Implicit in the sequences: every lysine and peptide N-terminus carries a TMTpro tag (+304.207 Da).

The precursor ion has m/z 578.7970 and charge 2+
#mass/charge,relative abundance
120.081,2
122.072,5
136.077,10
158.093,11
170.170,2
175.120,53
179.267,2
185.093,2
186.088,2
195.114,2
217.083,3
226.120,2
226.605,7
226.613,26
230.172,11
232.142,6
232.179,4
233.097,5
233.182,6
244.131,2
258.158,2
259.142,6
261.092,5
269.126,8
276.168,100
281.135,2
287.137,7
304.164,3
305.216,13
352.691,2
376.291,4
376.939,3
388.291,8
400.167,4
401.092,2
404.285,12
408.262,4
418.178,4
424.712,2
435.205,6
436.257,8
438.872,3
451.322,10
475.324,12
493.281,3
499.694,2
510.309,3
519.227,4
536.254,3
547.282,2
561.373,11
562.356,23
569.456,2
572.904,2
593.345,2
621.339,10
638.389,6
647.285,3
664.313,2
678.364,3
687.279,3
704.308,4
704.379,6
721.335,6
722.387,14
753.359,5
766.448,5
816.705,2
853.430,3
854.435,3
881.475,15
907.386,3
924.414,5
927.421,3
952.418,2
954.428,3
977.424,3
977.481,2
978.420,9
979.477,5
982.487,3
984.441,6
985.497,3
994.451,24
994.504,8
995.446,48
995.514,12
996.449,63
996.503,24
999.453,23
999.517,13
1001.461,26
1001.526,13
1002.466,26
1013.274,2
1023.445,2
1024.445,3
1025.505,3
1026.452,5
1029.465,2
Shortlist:
#1 MGQTMER	99%
Molecular formula: C40[13C]7H82N12[15N]2O15S2; Calculated monoisotopic mass: 1155.5701 Da; Intensity explained: 20%; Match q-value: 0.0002; Taxon: Mus musculus; Precursor neutral mass: 1155.579 Da
Peak assignments:
m/z 158.093: y1-NH3
m/z 175.120: y1
m/z 287.137: y2-NH3
m/z 304.164: y2
m/z 305.216: whole tag
m/z 408.262: a1
m/z 418.178: y3-NH3
m/z 435.205: y3
m/z 436.257: b1
m/z 493.281: b2
m/z 519.227: y4-NH3
m/z 536.254: y4
m/z 593.345: a3
m/z 621.339: b3
m/z 647.285: y5-NH3
m/z 664.313: y5
m/z 704.308: y6-NH3
m/z 704.379: b4-H2O
m/z 721.335: y6
m/z 722.387: b4
m/z 853.430: b5
m/z 854.435: b5 isotope

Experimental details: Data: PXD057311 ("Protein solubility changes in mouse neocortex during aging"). Material from Mus musculus was analysed. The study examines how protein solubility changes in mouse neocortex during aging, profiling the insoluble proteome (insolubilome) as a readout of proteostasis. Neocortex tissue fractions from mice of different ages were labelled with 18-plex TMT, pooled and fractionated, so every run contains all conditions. Sample conditions: run type: fraction series; material: neocortex; fraction: basic pH fraction 54. The proteins had been digested by trypsin. For these measurements the instrument was Orbitrap Exploris 480 and fragmentation was done by HCD.